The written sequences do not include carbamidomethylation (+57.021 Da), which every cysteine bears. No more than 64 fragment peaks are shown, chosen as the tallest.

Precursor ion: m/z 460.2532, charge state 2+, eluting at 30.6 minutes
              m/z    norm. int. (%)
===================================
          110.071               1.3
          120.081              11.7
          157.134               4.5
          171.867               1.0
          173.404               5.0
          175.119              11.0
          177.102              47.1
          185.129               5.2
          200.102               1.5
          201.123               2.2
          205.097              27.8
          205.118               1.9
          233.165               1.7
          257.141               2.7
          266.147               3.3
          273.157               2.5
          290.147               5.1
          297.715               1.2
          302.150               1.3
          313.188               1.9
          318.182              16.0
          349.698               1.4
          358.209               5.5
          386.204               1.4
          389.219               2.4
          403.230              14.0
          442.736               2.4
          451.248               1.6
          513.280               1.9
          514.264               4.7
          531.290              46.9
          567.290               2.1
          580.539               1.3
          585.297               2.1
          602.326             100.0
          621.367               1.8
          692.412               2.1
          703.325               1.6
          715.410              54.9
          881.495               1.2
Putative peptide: GFLAQLDR - 0.99
Modified residues: none
Formula: C41H66N12O12
Error: -0.5 ppm
Bond coverage: 6 of 7
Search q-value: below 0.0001
Order not shown by the fragments: G1-F2
Peak labels: 120.08 = imm F | 157.13 = internal LA-CO | 175.12 = y1 | 177.10 = a2 | 185.13 = internal LA | 200.10 = internal AQ | 205.10 = b2 | 257.14 = y4-H2O++ | 266.15 = y4++ | 290.15 = y2 | 313.19 = internal LAQ | 318.18 = b3 | 349.70 = y6-NH3++ | 358.21 = y6++ | 386.20 = y3-NH3 | 389.22 = b4 | 403.23 = y3 | 451.25 = precursor-H2O++ | 513.28 = y4-H2O | 514.26 = y4-NH3 | 531.29 = y4 | 585.30 = y5-NH3 | 602.33 = y5 | 715.41 = y6

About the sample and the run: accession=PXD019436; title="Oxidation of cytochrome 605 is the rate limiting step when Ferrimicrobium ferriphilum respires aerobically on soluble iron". Taxonomy: Ferrimicrobium acidiphilum DSM 19497. Sample conditions: strain: DSM 19497; material: cells. The protease here was trypsin. Data were collected with HCD fragmentation on Orbitrap Fusion.